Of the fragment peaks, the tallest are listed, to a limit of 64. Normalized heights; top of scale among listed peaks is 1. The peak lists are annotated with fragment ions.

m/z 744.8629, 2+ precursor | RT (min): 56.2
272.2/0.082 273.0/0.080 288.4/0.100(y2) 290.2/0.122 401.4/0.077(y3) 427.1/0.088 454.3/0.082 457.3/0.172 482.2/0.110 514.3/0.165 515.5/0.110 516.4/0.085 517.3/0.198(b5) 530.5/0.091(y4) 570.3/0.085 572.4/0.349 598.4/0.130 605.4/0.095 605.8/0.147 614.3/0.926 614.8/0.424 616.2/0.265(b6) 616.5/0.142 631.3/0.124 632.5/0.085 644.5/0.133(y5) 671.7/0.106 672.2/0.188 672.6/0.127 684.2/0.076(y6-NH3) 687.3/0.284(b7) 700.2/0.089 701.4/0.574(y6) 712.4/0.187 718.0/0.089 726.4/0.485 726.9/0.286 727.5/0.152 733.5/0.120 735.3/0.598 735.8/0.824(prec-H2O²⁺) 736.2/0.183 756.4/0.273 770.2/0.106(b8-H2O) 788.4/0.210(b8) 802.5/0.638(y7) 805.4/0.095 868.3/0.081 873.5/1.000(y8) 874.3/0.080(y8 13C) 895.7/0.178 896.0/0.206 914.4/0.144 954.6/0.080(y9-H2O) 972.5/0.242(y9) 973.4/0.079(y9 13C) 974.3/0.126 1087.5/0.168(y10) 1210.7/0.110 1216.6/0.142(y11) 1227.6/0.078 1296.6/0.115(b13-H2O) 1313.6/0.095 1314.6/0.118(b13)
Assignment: SGQEDVATGNELIR (prob. 0.99)
Monoisotopic mass: 1487.7216 Da | Error: -6.9 ppm | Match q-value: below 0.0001 | Source protein: K Homology domain-containing protein (AB1Y20_023539, A0AB34JE13) | Neutral mass: 1487.711 Da

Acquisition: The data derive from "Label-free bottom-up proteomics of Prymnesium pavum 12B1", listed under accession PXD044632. The sample derives from Prymnesium parvum. Conditions of this sample: strain: 12B1; material: lyophilized cell pellet; extract: tryptic peptides (urea/SDS lysate). Protease for the digest: trypsin. Acquired on Orbitrap Fusion with CID. Fragment masses are of low resolution, good to about 0.5 m/z.